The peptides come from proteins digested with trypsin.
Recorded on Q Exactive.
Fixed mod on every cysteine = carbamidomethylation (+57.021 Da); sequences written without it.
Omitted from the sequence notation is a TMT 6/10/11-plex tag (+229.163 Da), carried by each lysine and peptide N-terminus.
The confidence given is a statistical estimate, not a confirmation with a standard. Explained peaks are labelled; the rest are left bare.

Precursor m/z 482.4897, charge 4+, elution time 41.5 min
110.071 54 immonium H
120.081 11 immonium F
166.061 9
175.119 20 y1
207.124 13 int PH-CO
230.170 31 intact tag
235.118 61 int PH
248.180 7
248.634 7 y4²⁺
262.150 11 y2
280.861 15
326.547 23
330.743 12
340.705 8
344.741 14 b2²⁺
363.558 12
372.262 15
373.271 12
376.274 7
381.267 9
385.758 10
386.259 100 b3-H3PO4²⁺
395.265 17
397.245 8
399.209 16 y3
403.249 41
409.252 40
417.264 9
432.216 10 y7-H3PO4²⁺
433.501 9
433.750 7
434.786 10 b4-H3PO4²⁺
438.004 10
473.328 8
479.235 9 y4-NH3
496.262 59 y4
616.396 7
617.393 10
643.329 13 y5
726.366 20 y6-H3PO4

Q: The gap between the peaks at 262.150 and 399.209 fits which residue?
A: gap=137.059; residue=histidine (H); residue mass=137.059

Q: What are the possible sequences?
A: TKT[+79.9663]PHT[+79.9663]FPHSR - 95%

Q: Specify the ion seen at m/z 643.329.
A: m/z 643.329 is y5: the last 5 residues (FPHSR), charge 1+.